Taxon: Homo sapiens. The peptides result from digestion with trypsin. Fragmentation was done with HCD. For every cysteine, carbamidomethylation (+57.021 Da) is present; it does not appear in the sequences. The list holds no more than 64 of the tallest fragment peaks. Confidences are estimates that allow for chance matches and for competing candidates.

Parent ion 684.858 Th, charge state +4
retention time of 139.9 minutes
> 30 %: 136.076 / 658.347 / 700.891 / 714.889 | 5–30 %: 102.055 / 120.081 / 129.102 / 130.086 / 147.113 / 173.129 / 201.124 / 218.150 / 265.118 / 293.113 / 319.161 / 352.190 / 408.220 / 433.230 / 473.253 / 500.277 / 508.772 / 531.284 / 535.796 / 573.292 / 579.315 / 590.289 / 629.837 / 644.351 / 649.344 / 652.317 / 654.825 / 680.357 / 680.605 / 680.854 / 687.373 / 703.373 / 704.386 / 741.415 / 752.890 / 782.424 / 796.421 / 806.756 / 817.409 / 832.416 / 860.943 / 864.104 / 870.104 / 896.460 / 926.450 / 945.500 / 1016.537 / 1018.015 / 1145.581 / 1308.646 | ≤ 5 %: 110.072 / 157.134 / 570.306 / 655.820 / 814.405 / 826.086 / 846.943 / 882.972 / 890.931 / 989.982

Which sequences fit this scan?
(carb)-GLFRAAVPSGASTGIYEALELRDGDK
Chance of being right: 0.99

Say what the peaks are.
m/z 102.055: imm. E
m/z 120.081: imm. F
m/z 129.102: y1-18
m/z 130.086: y1-17
m/z 136.076: imm. Y
m/z 147.113: y1
m/z 265.118: internal YE-28
m/z 293.113: internal YE
m/z 319.161: y3
m/z 352.190: y6(2+)
m/z 473.253: y8(2+)
m/z 500.277: b10(2+)
m/z 508.772: y9(2+)
m/z 535.796: b11(2+)
m/z 573.292: y10(2+)
m/z 579.315: b12(2+)
m/z 590.289: y5
m/z 629.837: b13(2+)
m/z 649.344: b14-18(2+)
m/z 654.825: y11(2+)
m/z 658.347: b14(2+)
m/z 680.357: precursor-18(4+)
m/z 680.605: precursor-17(4+)
m/z 680.854: precursor-17(4+)+i
m/z 703.373: y6
m/z 714.889: b15(2+)
m/z 741.415: b7-17
m/z 796.421: b16(2+)
m/z 806.756: b23(3+)
m/z 814.405: y7-18
m/z 832.416: y7
m/z 860.943: b17(2+)
m/z 864.104: b25(3+)
m/z 896.460: b18(2+)
m/z 945.500: y8
m/z 989.982: y19(2+)
m/z 1016.537: y9
m/z 1145.581: y10
m/z 1308.646: y11

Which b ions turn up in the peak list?
b10, b11, b12, b13, b14, b15, b16, b17, b18, b23 and b25.

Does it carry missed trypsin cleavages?
Missed after R4 and R22; count 2.

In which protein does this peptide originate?
Gamma-enolase (ENO2, P09104), residues 29 to 54.

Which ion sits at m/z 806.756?
What appears at m/z 806.756 is b23(3+), namely the first 23 residues (GLFRAAVPSGASTGIYEALELRD), charge 3+.